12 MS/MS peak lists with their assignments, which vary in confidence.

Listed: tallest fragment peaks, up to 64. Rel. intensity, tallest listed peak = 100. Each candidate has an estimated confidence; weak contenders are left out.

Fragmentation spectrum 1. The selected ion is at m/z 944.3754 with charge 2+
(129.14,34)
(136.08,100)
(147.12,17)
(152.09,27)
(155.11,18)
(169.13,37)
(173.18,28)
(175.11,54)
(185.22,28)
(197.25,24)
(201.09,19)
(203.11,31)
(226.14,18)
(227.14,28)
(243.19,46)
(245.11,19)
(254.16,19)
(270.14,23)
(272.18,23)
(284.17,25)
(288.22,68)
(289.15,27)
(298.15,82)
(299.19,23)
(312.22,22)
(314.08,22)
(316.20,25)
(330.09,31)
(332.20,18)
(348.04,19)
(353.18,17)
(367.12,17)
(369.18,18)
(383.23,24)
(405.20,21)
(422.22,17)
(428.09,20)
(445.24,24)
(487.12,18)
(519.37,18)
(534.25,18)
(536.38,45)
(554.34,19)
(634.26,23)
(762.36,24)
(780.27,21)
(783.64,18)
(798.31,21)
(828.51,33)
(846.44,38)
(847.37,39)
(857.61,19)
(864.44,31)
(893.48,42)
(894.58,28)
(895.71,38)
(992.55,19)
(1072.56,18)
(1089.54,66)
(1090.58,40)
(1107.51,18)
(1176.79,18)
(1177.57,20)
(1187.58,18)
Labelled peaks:
  147.12 y1 +K
  284.17 y2 +H
  203.11 b2 +DS
  316.20 b3 +L
  445.24 b4 +E
  780.27 b7 +AS(ph)P
  992.55 b9 +VL
  129.14 y1-H2O
  353.18 y3-H3PO4
  634.26 y5-H2O
  798.31 y7-H3PO4
  1107.51 y10-H3PO4
  1187.58 y10-H2O
  185.22 b2-H2O
  298.15 b3-H2O
  762.36 b7-H2O
  175.11 a2
  288.22 a3
  554.34 y5-H3PO4 or y10-H3PO4²⁺
  895.71 p-H3PO4²⁺
Sequences that fit:
#1 DSLEAS(ph)PVLEDNSS(ph)HK (0.55)
#2 DSLEASPVLEDNS(ph)S(ph)HK (0.25)
#3 DSLEAS(ph)PVLEDNS(ph)SHK (0.15)

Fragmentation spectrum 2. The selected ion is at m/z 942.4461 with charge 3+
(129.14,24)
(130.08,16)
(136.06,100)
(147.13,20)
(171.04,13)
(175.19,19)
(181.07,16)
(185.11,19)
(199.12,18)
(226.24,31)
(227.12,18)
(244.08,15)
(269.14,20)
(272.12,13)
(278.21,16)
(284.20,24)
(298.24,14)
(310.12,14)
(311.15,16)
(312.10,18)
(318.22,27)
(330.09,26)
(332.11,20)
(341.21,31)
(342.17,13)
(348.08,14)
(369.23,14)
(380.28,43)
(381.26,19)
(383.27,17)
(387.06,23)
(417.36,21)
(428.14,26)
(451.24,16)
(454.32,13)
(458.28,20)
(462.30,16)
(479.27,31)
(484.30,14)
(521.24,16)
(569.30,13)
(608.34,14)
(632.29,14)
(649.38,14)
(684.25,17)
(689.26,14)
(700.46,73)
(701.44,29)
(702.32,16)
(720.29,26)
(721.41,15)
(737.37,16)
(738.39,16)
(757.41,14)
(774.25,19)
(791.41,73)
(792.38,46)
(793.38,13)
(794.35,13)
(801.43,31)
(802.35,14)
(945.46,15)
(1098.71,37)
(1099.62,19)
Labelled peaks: none made
Sequences that fit: unidentified

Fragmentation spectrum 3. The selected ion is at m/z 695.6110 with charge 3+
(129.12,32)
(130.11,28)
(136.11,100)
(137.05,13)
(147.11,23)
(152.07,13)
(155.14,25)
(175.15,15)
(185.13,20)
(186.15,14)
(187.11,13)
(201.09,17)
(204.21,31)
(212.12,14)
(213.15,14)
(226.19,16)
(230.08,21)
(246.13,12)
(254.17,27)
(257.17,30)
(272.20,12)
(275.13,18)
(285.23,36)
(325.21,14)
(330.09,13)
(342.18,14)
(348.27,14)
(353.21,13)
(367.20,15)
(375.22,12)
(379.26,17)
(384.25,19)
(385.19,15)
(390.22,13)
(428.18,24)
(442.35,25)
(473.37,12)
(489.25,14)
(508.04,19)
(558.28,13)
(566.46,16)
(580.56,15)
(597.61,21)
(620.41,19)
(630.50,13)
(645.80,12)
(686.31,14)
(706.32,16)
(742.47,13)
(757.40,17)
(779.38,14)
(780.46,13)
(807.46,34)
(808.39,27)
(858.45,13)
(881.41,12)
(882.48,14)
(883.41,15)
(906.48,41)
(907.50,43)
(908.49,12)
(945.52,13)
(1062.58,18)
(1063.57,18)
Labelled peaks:
  147.11 y1 +K
  204.21 y2 +G
  275.13 y3 +A
  620.41 y6 +MTL
  757.40 y7 +H
  379.26 y7²⁺
  858.45 y8 +T
  945.52 y9 +S
  473.37 y9²⁺
  597.61 y11²⁺ +TF
  285.23 b2 +HF
  342.18 b3 +G
  129.12 y1-H2O
  489.25 y5 or b12³⁺
Sequences that fit:
#1 HFGS(ph)S(ph)SETFSTHMTLAGK (0.20)
#2 HFGS(ph)SS(ph)ETFSTHMTLAGK (0.20)
#3 HFGSS(ph)S(ph)ETFSTHMTLAGK (0.20)
#4 HFGS(ph)SSET(ph)FSTHMTLAGK (0.15)

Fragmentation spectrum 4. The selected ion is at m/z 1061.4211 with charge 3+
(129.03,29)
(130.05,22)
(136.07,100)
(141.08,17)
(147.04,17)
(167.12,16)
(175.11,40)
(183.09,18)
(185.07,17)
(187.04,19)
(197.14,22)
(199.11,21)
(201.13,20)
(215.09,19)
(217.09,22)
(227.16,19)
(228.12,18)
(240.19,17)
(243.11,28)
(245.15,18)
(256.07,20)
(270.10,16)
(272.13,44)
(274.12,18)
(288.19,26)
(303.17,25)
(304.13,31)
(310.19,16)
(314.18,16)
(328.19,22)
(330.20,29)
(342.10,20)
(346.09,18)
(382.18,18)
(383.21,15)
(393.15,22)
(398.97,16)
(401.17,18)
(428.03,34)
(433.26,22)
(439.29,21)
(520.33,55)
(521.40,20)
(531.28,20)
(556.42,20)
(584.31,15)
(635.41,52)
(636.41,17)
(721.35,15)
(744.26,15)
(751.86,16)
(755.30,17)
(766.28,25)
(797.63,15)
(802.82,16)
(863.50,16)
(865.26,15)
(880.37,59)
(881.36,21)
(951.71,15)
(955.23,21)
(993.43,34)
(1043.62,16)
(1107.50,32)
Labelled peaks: none made
Sequences that fit: no peptide assigned

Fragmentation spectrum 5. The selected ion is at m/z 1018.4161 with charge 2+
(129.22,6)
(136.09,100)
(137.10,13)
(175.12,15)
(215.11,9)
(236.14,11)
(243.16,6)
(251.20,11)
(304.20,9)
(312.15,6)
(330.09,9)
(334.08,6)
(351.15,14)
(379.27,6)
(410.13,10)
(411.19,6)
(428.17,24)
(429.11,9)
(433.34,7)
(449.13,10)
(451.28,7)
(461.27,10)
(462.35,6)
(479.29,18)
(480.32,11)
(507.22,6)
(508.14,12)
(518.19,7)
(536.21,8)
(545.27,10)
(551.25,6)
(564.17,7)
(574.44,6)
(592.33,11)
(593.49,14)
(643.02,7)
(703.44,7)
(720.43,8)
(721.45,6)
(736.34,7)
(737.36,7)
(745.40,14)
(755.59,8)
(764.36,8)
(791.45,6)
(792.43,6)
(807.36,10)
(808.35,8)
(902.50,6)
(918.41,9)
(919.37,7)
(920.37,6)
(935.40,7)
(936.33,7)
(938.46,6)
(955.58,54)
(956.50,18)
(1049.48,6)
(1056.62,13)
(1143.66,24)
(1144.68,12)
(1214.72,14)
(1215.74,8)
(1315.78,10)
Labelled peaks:
  175.12 y1 +R
  304.20 y2 +E
  545.27 y4 +QI
  745.40 y6 +AE
  955.58 y8 +PI
  1056.62 y9 +T
  1143.66 y10 +S
  1214.72 y11 +A
  1315.78 y12 +T
  938.46 y8-NH3
  334.08 b3-H3PO4
  449.13 b4-H3PO4
  536.21 b5-H3PO4
  956.50 y8 iso1
  1144.68 y10 iso1
  1215.74 y11 iso1
Sequences that fit:
#1 S(ph)PS(ph)DSSTASTPIAEQIER (0.60)
#2 S(ph)PSDS(ph)STASTPIAEQIER (0.25)
#3 S(ph)PSDSS(ph)TASTPIAEQIER (0.10)

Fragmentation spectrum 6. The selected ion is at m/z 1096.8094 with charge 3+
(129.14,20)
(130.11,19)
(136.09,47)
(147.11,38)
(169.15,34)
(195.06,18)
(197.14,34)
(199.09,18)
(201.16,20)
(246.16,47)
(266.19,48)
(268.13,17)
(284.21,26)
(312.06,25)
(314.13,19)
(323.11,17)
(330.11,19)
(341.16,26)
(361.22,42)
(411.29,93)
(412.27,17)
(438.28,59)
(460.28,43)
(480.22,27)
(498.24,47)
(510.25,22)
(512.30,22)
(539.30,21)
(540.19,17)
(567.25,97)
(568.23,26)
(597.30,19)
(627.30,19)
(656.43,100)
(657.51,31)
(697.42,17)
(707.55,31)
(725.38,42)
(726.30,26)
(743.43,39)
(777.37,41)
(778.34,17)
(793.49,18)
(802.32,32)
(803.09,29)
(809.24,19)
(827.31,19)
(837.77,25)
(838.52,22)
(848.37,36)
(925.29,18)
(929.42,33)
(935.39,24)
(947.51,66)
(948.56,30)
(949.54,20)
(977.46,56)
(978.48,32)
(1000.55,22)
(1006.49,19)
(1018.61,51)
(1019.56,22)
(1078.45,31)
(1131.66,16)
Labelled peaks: none made
Sequences that fit: no peptide assigned

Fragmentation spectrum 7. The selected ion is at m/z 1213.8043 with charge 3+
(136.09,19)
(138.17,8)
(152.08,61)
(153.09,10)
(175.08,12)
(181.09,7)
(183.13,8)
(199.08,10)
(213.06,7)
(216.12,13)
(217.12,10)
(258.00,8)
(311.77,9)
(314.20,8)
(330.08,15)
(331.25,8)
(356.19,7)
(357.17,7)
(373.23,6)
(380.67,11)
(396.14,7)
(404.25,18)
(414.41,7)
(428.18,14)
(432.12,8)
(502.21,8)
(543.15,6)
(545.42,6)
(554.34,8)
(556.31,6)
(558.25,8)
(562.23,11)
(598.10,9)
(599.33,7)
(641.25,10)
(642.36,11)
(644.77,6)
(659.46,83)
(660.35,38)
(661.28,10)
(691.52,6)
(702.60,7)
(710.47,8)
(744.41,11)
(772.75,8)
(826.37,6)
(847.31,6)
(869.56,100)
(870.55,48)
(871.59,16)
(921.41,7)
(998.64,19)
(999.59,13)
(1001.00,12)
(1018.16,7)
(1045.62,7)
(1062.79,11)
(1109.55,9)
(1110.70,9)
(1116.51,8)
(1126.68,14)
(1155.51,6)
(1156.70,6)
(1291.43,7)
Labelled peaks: none made
Sequences that fit: unassigned

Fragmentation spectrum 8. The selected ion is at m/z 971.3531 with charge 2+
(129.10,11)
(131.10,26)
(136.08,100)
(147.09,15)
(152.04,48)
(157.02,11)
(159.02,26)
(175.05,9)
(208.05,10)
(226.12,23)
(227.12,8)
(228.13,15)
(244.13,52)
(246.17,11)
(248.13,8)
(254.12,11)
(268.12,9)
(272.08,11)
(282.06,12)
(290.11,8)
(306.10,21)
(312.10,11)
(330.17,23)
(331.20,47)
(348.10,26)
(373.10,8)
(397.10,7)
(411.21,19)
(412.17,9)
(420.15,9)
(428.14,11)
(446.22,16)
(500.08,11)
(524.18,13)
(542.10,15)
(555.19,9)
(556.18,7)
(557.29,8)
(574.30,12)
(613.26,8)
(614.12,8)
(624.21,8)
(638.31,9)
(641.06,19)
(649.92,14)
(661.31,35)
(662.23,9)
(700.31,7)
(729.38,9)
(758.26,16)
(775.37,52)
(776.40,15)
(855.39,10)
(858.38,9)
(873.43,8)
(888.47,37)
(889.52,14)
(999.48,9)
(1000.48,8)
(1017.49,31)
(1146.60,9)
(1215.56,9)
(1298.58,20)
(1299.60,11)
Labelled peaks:
  147.09 y1 +K
  244.13 y2 +P
  331.20 y3 +S
  446.22 y4 +D
  574.30 y5 +Q
  661.31 y6 +S
  775.37 y7 +N
  888.47 y8 +L
  1017.49 y9 +E
  1146.60 y10 +E
  159.02 b2 +SA
  246.17 b3 +S
  129.10 y1-H2O
  226.12 y2-H2O
  557.29 y5-NH3
  999.48 y9-H2O
  1215.56 y11-H2O
  228.13 b3-H2O
  131.10 a2
  500.08 a5
  662.23 y6 iso1
  776.40 y7 iso1
  889.52 y8 iso1
Sequences that fit:
#1 SASS(ph)DT(ph)SEELNSQDSPK (0.30)
#2 SASS(ph)DTS(ph)EELNSQDSPK (0.20)
#3 SASSDT(ph)S(ph)EELNSQDSPK (0.15)
#4 SAS(ph)SDT(ph)SEELNSQDSPK (0.10)

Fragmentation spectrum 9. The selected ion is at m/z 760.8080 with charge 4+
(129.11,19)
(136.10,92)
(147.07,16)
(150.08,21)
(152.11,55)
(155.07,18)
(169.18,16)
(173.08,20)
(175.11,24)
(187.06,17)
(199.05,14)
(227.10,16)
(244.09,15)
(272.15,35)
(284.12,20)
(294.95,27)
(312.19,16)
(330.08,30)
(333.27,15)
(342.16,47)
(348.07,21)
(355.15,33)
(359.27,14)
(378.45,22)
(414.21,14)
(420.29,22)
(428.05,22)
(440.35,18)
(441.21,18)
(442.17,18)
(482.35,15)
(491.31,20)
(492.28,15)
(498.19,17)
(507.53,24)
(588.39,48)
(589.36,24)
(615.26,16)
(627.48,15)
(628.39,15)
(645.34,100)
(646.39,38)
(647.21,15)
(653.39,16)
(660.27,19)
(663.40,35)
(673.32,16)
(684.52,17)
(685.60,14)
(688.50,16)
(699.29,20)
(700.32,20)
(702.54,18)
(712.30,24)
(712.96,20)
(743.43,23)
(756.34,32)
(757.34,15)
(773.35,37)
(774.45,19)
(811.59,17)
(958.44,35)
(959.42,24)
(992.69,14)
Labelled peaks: none made
Sequences that fit: unidentified

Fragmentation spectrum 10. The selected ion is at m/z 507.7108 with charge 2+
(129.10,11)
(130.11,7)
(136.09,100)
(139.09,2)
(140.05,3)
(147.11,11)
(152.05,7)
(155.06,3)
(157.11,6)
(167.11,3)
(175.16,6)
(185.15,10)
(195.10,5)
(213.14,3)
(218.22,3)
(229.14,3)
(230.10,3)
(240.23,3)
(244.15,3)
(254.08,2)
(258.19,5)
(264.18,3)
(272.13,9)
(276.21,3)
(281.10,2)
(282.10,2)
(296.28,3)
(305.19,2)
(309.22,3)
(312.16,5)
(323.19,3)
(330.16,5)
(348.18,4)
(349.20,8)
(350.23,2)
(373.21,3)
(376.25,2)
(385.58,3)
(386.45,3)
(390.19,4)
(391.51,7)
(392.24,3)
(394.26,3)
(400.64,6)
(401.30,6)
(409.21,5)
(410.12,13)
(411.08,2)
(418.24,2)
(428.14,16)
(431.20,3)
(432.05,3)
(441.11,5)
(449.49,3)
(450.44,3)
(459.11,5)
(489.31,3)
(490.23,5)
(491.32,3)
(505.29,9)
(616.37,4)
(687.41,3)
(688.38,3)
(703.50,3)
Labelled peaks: none made
Sequences that fit: unidentified

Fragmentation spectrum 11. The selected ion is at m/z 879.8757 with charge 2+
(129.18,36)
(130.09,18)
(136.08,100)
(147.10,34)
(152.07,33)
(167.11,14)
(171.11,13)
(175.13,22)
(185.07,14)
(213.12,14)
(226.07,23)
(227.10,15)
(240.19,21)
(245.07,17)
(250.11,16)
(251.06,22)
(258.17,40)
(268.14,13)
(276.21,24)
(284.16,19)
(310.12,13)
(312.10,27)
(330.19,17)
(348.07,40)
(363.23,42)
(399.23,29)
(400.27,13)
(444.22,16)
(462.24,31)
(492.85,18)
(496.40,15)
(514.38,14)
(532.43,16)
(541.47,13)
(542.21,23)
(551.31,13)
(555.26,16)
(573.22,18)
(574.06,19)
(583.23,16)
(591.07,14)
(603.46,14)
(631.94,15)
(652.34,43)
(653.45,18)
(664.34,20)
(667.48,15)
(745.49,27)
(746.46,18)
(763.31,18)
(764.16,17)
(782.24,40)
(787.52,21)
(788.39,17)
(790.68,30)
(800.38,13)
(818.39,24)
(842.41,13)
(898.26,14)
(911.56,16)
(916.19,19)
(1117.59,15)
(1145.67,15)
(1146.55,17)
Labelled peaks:
  147.10 y1 +K
  276.21 y2 +E
  363.23 y3 +S
  462.24 y4 +V
  745.49 y7 +PSV
  787.52 y14²⁺
  399.23 b5
  496.40 b6 +P
  258.17 y2-H2O
  911.56 y9-H3PO4
  652.34 b8-H3PO4
  555.26 a7
  129.18 b2 or y1-H2O
  583.23 b7 or y11-H3PO4²⁺
  653.45 b8-H3PO4 iso1
Sequences that fit:
#1 AGGGRPSS(ph)PS(ph)PSVVSEK (0.90)
#2 AGGGRPSS(ph)PSPS(ph)VVSEK (0.05)

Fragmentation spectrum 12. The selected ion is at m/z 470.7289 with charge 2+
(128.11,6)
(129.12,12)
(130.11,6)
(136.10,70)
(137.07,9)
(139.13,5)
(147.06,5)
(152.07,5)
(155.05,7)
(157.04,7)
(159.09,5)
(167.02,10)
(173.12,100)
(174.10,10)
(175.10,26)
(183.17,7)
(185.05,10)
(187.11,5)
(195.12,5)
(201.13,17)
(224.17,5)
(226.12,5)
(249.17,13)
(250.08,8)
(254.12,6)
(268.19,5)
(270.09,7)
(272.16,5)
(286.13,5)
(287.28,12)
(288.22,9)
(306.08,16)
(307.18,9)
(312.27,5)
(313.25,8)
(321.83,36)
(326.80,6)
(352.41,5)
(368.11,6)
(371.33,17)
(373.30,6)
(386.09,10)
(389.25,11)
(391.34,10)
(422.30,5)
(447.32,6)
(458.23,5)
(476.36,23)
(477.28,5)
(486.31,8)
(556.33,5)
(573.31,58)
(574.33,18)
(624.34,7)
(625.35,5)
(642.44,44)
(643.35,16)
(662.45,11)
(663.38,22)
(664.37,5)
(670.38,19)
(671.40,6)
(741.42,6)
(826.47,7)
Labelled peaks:
  175.10 y1 +R
  288.22 y2 +I
  389.25 y3 +T
  476.36 y4 +S
  573.31 y5 +P
  287.28 y5²⁺
  201.13 b2 +TV
  368.11 b3 +S(ph)
  157.04 y1-H2O
  458.23 y4-H2O
  556.33 y5-NH3
  642.44 y6-H3PO4
  321.83 y6-H3PO4²⁺
  741.42 y7-H3PO4
  183.17 b2-H2O
  173.12 a2
  477.28 y4 iso1
  574.33 y5 iso1
  643.35 y6-H3PO4 iso1
Sequences that fit:
#1 TVS(ph)PSTIR (0.98)

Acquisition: Sample: Mus musculus. MS used: Orbitrap Fusion Lumos. Fragments were measured at unit resolution, so match them within 0.5 m/z.